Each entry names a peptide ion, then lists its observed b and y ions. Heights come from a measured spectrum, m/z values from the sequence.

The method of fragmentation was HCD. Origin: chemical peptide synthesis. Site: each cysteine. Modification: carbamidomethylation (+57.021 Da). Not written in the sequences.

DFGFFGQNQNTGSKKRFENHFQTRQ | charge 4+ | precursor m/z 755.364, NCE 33
- (147.076 22) [y1]
- (263.103 72) [b2]
- (303.178 1) [y2]
- (320.124 100) [b3]
- (404.225 6) [y3]
- (408.709 4) [y6^2+]
- (465.731 4) [y7^2+]
- (467.193 11) [b4]
- (532.284 8) [y4]
- (588.308 3) [y14^3+]
- (614.261 2) [b5]
- (621.991 2) [y15^3+]
- (660.005 4) [y16^3+]
- (679.352 10) [y5]
- (681.837 8) [y10^2+]
- (702.691 3) [y17^3+]
- (740.705 12) [y18^3+]
- (745.884 6) [y11^2+]
- (783.392 5) [y19^3+]
- (802.399 36) [y20^3+]
- (809.932 4) [y12^2+]
- (816.411 4) [y6]
- (851.422 26) [y21^3+]
- (853.448 4) [y13^2+]
- (881.958 17) [y14^2+]
- (900.444 5) [y22^3+]
- (919.452 10) [y23^3+]
- (930.454 5) [y7]
- (932.482 14) [y15^2+]
- (989.504 20) [y16^2+]
- (1053.533 11) [y17^2+]
- (1059.497 1) [y8]
- (1110.554 16) [y18^2+]
- (1174.584 2) [y19^2+]
- (1203.094 6) [y20^2+]
- (1206.565 1) [y9]
- (1276.629 1) [y21^2+]

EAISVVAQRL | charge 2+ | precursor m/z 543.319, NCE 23
- (132.102 3) [y1]
- (201.087 31) [b2]
- (288.203 7) [y2]
- (314.171 17) [b3]
- (343.221 2) [y6^2+]
- (386.737 3) [y7^2+]
- (401.203 7) [b4]
- (416.262 13) [y3]
- (443.279 13) [y8^2+]
- (477.772 8) [b9^2+]
- (487.299 53) [y4]
- (500.271 7) [b5]
- (586.367 100) [y5]
- (599.340 5) [b6]
- (670.377 2) [b7]
- (685.436 28) [y6]
- (772.468 84) [y7]
- (885.552 18) [y8]

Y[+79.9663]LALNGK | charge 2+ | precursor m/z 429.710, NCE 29
- (147.113 26) [y1]
- (204.134 19) [y2]
- (318.177 32) [y3]
- (357.121 29) [b2]
- (428.158 9) [b3]
- (431.261 30) [y4]
- (502.298 100) [y5]
- (615.382 13) [y6]

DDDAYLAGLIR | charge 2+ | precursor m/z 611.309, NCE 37
- (175.119 28) [y1]
- (231.061 54) [b2]
- (288.203 9) [y2]
- (346.088 86) [b3]
- (401.287 3) [y3]
- (417.125 25) [b4]
- (458.309 40) [y4]
- (529.346 83) [y5]
- (580.189 4) [b5]
- (642.430 100) [y6]
- (805.493 75) [y7]
- (876.530 28) [y8]
- (991.557 18) [y9]

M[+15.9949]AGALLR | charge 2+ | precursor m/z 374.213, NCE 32
- (175.119 49) [y1]
- (219.080 16) [b2]
- (276.101 4) [b3]
- (288.203 54) [y2]
- (347.138 2) [b4]
- (401.287 27) [y3]
- (472.324 20) [y4]
- (529.346 100) [y5]
- (600.383 47) [y6]

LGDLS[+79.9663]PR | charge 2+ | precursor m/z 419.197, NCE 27
- (171.113 24) [b2]
- (175.119 27) [y1]
- (272.172 84) [y2]
- (286.140 18) [b3]
- (439.170 10) [y3]
- (552.254 21) [y4]
- (667.281 26) [y5]
- (724.303 100) [y6]

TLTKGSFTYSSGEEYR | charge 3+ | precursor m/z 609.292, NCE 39
- (175.119 44) [y1]
- (215.139 29) [b2]
- (316.187 5) [b3]
- (338.182 74) [y2]
- (467.225 36) [y3]
- (501.303 2) [b5]
- (587.293 3) [b11^2+]
- (588.335 7) [b6]
- (596.267 18) [y4]
- (653.289 83) [y5]
- (735.404 12) [b7]
- (740.321 81) [y6]
- (827.353 100) [y7]
- (836.451 12) [b8]
- (990.416 21) [y8]
- (1091.464 5) [y9]
- (1382.586 5) [y12]

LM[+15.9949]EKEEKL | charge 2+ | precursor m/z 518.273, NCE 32
- (132.102 10) [y1]
- (260.197 18) [y2]
- (261.127 22) [b2]
- (389.239 9) [y3]
- (390.169 8) [b3]
- (452.726 25) [b7^2+]
- (461.731 72) [y7^2+]
- (518.264 100) [b4]
- (646.377 19) [y5]
- (647.307 13) [b5]
- (775.420 48) [y6]
- (776.349 18) [b6]
- (904.444 9) [b7]
- (922.455 27) [y7]

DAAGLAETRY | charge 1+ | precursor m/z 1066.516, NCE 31
- (182.081 3) [y1]
- (258.108 6) [b3]
- (315.130 20) [b4]
- (338.182 4) [y2]
- (428.214 13) [b5]
- (439.230 51) [y3]
- (499.251 8) [b6]
- (568.273 4) [y4]
- (628.294 5) [b7]
- (639.310 4) [y5]
- (880.452 6) [y8]
- (885.442 14) [b9]
- (951.489 100) [y9]

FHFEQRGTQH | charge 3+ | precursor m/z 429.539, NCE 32
- (156.077 100) [y1]
- (284.135 2) [y2]
- (285.135 88) [b2]
- (363.686 20) [y6^2+]
- (385.183 1) [y3]
- (428.207 14) [y7^2+]
- (432.203 9) [b3]
- (442.204 5) [y4]
- (501.741 75) [y8^2+]
- (502.241 36) [b8^2+]
- (566.270 2) [b9^2+]
- (570.271 13) [y9^2+]
- (598.306 2) [y5]
- (726.364 5) [y6]
- (855.407 6) [y7]
- (1002.475 4) [y8]
- (1003.474 3) [b8]

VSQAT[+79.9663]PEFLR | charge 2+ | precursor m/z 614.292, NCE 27
- (175.119 19) [y1]
- (187.108 17) [b2]
- (288.203 15) [y2]
- (315.166 9) [b3]
- (386.203 13) [b4]
- (435.271 6) [y3]
- (521.242 27) [y8^2+]
- (564.314 8) [y4]
- (564.758 41) [y9^2+]
- (661.367 100) [y5]
- (842.381 19) [y6]
- (913.418 55) [y7]
- (1128.509 9) [y9]

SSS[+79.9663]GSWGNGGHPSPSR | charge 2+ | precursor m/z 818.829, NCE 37
- (175.071 2) [b2]
- (175.119 8) [y1]
- (262.151 3) [y2]
- (359.204 21) [y3]
- (446.236 12) [y4]
- (454.720 4) [y9^2+]
- (483.231 4) [y10^2+]
- (543.289 100) [y5]
- (576.271 7) [y11^2+]
- (648.297 7) [y13^2+]
- (680.347 14) [y6]
- (737.369 9) [y7]
- (794.390 22) [y8]
- (908.433 15) [y9]
- (965.455 49) [y10]
- (1151.534 13) [y11]
- (1238.566 3) [y12]
- (1295.588 11) [y13]

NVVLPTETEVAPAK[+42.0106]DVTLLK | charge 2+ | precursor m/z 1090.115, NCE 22
- (214.119 14) [b2]
- (313.187 64) [b3]
- (426.271 48) [b4]
- (474.329 2) [y4]
- (753.414 9) [b7]
- (854.462 7) [b8]
- (877.483 100) [y16^2+]
- (934.025 59) [y17^2+]
- (983.559 17) [y18^2+]
- (1017.062 3) [b19^2+]
- (1026.619 56) [y9]
- (1082.573 22) [b10]
- (1097.656 42) [y10]
- (1153.610 28) [b11]
- (1196.725 19) [y11]
- (1325.767 9) [y12]
- (1426.815 15) [y13]
- (1656.905 3) [y15]
- (1753.958 64) [y16]
- (1867.042 4) [y17]